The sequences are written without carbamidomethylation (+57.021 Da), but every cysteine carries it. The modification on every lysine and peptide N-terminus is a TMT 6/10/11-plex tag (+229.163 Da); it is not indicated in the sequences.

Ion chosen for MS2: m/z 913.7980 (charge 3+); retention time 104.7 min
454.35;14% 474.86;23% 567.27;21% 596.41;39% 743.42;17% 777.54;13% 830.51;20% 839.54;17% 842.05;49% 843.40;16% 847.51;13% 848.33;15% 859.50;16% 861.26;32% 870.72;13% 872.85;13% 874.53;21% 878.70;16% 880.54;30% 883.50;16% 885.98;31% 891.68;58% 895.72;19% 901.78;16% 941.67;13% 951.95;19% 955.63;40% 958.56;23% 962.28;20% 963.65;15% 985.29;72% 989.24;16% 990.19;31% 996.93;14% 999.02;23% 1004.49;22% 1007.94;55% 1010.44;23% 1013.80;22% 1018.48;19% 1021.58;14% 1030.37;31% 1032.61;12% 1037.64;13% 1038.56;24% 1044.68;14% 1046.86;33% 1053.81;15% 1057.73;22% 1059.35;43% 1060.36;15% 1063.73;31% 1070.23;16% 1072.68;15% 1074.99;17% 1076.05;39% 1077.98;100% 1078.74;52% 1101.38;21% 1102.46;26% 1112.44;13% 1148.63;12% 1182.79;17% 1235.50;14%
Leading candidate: MKDDFAEEEEVQSFGYK
Reliability: almost certain
Next best: n/a
Modifications: only the fixed ones
Molecular formula: C114[13C]12H190N23[15N]3O39S
Theoretical neutral mass: 2738.3718 Da
Mass error: +0.1 ppm
Explained intensity: 29%
Protein: Collectin-12 (Colec12, Q8K4Q8)
Species: Mus musculus
Observed mass: 2738.372 Da
Order taken from the database: M1-D4, F5-E9
Peak labels:
- 596.41: y3
- 743.42: y4
- 830.51: y5
- 958.56: y6
- 1057.73: y7
- 474.86: b4^2+
- 777.54: b9^2+
- 842.05: b10^2+
- 891.68: b11^2+
- 955.63: b12^2+
- 999.02: b13^2+
- 1072.68: b14^2+
- 1101.38: b15^2+
- 1182.79: b16^2+
- 1148.63: b6-H2O
- 990.19: b13-H2O^2+
- 1063.73: b14-H2O^2+

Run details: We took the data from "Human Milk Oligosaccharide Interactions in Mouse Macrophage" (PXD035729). Sample: Mus musculus. Sample conditions: strain: RAW 264.7; material: macrophage cells; extract: streptavidin enrichment of probe-crosslinked proteins. Digestion of the proteins employed trypsin. The spectra were recorded with CID fragmentation. MS2 resolution: low (0.5 m/z tolerance).